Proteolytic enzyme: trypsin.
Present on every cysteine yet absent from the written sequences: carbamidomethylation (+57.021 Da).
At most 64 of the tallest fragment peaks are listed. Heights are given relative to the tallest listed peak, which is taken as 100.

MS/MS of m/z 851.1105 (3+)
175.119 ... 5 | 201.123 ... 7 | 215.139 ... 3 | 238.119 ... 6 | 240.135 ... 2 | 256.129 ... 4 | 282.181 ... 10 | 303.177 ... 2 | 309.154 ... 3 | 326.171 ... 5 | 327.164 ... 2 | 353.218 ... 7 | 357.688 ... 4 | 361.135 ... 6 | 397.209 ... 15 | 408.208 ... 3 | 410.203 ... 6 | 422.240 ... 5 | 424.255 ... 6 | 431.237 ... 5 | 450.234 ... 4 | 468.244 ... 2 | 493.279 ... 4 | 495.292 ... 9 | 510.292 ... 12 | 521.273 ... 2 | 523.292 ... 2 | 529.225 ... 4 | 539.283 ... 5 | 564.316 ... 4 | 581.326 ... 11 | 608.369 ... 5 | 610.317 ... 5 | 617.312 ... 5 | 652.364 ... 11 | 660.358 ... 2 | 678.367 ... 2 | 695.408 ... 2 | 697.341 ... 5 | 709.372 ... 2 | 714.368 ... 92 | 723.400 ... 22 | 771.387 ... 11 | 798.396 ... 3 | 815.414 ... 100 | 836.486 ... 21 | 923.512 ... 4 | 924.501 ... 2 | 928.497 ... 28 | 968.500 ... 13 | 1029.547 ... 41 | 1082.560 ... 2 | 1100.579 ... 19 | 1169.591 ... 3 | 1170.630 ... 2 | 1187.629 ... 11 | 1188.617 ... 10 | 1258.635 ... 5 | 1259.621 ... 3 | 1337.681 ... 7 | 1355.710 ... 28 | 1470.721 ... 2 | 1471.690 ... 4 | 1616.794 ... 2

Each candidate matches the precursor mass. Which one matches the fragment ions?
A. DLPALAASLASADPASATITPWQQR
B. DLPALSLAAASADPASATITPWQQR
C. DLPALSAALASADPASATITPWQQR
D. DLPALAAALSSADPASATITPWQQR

D. The b and y ion matches total 23 for A, 21 for B, 21 for C and 25 for D.

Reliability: firm, 99%
Marked peaks: 815.414 y6 | 714.368 y5 | 1029.547 y8 | 1355.710 y12 | 928.497 y7 | 723.400 b8 | 836.486 b9 | 1100.579 y9 | 397.209 b4 | 510.292 b5 | 1187.629 y10 | 581.326 b6 | 771.387 y14++ | 652.364 b7 | 282.181 internal-LPA | 495.292 internal-PALAAA | 1337.681 y12-H2O | 201.123 a2 | 353.218 internal-PALA | 238.119 internal-PAS-H2O | 424.255 internal-PALAA | 361.135 internal-SSAD | 431.237 y3 | 175.119 y1 | 1258.635 y11 | 697.341 y5-NH3 | 326.171 b3 | 617.312 y4 | 357.688 y5++ | 923.512 b10 | 256.129 internal-PAS | 1169.591 y10-H2O | 215.139 internal-TI | 798.396 y6-NH3 | 408.208 y6++ | 695.408 a8 | 327.164 internal-PASA | 678.367 y12++ | 1082.560 y9-H2O | 1470.721 y13 | 303.177 y2